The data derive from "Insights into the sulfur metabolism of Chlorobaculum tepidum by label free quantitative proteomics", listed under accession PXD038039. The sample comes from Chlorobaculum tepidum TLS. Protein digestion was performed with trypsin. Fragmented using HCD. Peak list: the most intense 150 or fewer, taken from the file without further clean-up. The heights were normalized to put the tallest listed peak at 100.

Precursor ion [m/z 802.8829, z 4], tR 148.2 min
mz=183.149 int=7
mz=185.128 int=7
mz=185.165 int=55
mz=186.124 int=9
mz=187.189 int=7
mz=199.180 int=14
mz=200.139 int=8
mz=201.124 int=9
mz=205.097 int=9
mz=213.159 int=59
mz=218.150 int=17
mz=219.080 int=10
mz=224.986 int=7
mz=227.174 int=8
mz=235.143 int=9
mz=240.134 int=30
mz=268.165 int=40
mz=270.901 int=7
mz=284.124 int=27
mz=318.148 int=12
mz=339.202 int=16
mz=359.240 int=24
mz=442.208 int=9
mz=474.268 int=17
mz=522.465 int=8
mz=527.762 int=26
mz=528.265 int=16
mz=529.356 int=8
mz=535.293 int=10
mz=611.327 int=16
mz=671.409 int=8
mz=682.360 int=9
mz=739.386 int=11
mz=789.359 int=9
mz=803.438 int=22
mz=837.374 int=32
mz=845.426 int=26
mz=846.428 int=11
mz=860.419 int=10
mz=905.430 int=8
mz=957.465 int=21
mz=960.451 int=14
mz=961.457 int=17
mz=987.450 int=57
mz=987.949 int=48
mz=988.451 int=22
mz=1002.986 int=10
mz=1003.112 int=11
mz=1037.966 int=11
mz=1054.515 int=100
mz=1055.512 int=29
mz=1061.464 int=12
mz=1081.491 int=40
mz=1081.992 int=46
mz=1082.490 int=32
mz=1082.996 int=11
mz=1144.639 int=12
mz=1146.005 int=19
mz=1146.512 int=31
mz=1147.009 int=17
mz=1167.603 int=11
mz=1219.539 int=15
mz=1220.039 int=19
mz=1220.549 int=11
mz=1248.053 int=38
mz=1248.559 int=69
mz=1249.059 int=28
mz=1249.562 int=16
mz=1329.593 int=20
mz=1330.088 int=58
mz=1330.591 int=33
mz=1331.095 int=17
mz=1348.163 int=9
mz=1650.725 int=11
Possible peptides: {"VIAPAVYGFESTPSRPGWSMDDYAHDLAR": "99%"}
Mods: none | Precursor mass error: -1.8 ppm | Share of listed intensity explained: 63% | Bonds covered: 14 of 28 | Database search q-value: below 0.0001 | Protein: 3-oxoadipate enol-lactonase, putative (CT1908, Q8KB81) | Protein positions: 42-70
Labelled peaks: 185.17 -> a2, 213.16 -> b2, 240.13 -> internal APA, 268.17 -> internal PAV, 339.20 -> internal APAV, 359.24 -> y3, 474.27 -> y4, 611.33 -> y5, 682.36 -> y6, 845.43 -> y7, 846.43 -> y7 isotope, 960.45 -> y8, 961.46 -> y8 isotope, 987.45 -> y17^2+, 987.95 -> y17^2+ isotope, 988.45 -> y17^2+ 2nd isotope, 1037.97 -> y18^2+, 1081.49 -> y19^2+, 1081.99 -> y19^2+ isotope, 1082.49 -> y19^2+ 2nd isotope, 1083.00 -> y19^2+ 3rd isotope, 1146.01 -> y20^2+, 1146.51 -> y20^2+ isotope, 1147.01 -> y20^2+ 2nd isotope, 1219.54 -> y21^2+, 1220.04 -> y21^2+ isotope, 1220.55 -> y21^2+ 2nd isotope, 1248.05 -> y22^2+, 1248.56 -> y22^2+ isotope, 1249.06 -> y22^2+ 2nd isotope, 1249.56 -> y22^2+ 3rd isotope, 1329.59 -> y23^2+, 1330.09 -> y23^2+ isotope, 1330.59 -> y23^2+ 2nd isotope, 1331.10 -> y23^2+ 3rd isotope
Likely interfering peptide: VAM[+15.9949]PADWPNNLLIKDHVIIPPANNVEDAK, charge 4, m/z 803.42; its peaks: 218.15 -> y2, 318.15 -> b3, 957.47 -> y9, 1054.52 -> y10, 1167.60 -> y11